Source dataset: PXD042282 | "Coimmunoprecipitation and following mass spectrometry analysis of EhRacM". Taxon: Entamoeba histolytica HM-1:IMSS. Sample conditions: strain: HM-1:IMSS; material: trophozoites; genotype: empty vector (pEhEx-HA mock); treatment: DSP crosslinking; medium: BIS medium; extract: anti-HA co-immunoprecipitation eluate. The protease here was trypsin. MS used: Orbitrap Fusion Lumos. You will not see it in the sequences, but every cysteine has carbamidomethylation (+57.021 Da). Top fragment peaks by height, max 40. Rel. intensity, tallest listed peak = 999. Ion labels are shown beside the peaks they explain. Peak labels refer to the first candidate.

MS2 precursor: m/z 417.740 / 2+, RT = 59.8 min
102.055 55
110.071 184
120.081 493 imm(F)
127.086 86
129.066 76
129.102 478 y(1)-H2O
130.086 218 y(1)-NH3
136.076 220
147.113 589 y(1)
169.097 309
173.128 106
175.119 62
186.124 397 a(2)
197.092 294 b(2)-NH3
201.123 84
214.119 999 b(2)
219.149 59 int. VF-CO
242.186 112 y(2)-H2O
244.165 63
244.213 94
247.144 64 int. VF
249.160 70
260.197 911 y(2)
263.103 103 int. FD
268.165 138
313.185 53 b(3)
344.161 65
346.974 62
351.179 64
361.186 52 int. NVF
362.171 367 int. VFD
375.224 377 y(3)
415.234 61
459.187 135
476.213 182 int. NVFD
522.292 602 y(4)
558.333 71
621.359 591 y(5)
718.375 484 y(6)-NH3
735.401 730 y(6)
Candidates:
#1 VNVFDLK | toss-up, 50%
#2 VNVFDIK | toss-up, 50%